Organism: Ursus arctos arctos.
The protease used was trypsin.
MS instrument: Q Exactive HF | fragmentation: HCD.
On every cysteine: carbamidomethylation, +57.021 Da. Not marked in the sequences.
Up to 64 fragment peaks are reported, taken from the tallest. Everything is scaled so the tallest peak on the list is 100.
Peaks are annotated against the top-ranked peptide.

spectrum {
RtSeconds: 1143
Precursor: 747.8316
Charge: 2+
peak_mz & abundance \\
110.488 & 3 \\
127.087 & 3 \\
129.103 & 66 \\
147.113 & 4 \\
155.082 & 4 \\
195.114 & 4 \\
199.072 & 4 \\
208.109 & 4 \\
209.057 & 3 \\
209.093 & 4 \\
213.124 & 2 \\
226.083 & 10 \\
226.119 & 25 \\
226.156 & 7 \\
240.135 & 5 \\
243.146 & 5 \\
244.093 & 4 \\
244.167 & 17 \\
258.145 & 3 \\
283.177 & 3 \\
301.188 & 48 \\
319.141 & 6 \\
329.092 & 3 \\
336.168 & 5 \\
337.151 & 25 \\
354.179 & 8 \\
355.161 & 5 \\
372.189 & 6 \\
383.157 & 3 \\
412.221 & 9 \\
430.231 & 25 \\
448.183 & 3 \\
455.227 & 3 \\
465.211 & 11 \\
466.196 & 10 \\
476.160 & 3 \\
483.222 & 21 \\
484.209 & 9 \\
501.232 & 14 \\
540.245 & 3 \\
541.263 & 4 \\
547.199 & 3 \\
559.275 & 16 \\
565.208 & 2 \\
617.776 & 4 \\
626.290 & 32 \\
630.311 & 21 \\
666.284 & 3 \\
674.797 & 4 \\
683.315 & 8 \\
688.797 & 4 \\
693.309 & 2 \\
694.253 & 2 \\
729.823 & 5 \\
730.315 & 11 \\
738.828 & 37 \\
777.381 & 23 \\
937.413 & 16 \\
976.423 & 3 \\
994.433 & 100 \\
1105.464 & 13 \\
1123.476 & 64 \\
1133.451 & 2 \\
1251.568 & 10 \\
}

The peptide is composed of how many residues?
13 residues.

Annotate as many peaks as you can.
internal GP-CO (127.087), y1-H2O (129.103), y1 (147.113), internal GP (155.082), b2-H2O (226.083), y2-H2O (226.156), internal KE-H2O (240.135), internal NK (243.146), b2 (244.093), y2 (244.167), internal KE (258.145), y3-H2O (283.177), y3 (301.188), b3-H2O (354.179), b3-NH3 (355.161), b3 (372.189), y4-H2O (412.221), y4 (430.231), b4-H2O (483.222), b4-NH3 (484.209), b4 (501.232), b5-H2O (540.245), y5-H2O (541.263), y5 (559.275), y11-NH3 2+ (617.776), y11 2+ (626.290), y6 (630.311), y12-NH3 2+ (674.797), y12 2+ (683.315), precursor-H2O 2+ (738.828), y7 (777.381), y8 (937.413), y9-H2O (976.423), y9 (994.433), y10-H2O (1105.464), y10 (1123.476), y11 (1251.568)

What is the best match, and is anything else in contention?
ENKEGCFAEEGPK - 99%

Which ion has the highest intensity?
It is y9 at m/z 994.433: the last 9 residues (GCFAEEGPK), charge 1+.

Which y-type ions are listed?
y1, y2, y3, y4, y5, y6, y7, y8, y9, y10, y11 and y12.